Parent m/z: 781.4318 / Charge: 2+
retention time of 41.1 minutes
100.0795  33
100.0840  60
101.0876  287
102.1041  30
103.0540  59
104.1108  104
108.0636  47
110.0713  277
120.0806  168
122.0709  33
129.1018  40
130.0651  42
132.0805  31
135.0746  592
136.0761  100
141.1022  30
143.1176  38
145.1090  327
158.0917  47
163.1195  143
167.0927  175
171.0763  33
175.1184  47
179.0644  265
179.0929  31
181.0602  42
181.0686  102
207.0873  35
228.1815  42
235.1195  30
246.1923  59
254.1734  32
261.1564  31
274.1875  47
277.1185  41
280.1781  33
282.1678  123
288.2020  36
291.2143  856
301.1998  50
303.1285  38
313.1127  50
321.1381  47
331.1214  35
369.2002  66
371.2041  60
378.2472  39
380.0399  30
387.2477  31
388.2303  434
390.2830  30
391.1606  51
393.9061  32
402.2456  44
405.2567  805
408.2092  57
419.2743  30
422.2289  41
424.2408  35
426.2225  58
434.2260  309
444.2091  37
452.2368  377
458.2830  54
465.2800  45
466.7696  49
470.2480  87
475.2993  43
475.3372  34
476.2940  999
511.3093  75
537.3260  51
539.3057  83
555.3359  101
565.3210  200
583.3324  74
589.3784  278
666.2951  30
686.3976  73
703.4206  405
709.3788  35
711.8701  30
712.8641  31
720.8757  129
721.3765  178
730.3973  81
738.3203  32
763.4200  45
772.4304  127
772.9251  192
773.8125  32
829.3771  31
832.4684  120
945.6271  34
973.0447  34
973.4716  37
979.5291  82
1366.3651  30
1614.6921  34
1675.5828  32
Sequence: [iTRAQ4plex]-HSTIFENLANK[iTRAQ4plex]
Conf.: very high, 99%
Next best: none found
Modified residues: an iTRAQ 4-plex tag on the N-terminus and an iTRAQ 4-plex tag on K11 | Formula: C64[13C]6H112N18[15N]2O20 | Calculated mass: 1560.8504 Da | Error: -0.9 ppm | Matched intensity: 57% | Cleavages seen: 10 of 10 | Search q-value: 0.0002 | Source protein: Serotransferrin (TF, P02787) | Position in protein: 226-236 | Protein's organism: Homo sapiens
Annotation: y3 at 476.2940 | y1 at 291.2143 | y2 at 405.2567 | y2-NH3 at 388.2303 | y5 at 703.4206 | b3-H2O at 452.2368 | whole tag at 145.1090 | y4 at 589.3784 | Imm-H at 110.0713 | b4-H2O at 565.3210 | parent-NH3++ at 772.9251 | Imm-F at 120.0806 | parent-H2O++ at 772.4304 | b1 at 282.1678 | y6 at 832.4684 | a4 at 555.3359 | b3 at 470.2480 | y7 at 979.5291 | b5 at 730.3973 | b4 at 583.3324 | y5-NH3 at 686.3976 | b2 at 369.2002 | y3-H2O at 458.2830 | internal-FEN at 391.1606 | y1-NH3 at 274.1875 | internal-FE at 277.1185 | a1 at 254.1734 | y2-H2O at 387.2477

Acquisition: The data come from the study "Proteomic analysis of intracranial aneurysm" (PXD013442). Sample source (organism): Homo sapiens. Experimental condition: material: brain vessel tissue; groups in itraq mix: control and three intracranial aneurysm subgroups (pooled). Digestion was done with trypsin. Tandem mass spectra were obtained on LTQ Orbitrap by means of HCD fragmentation.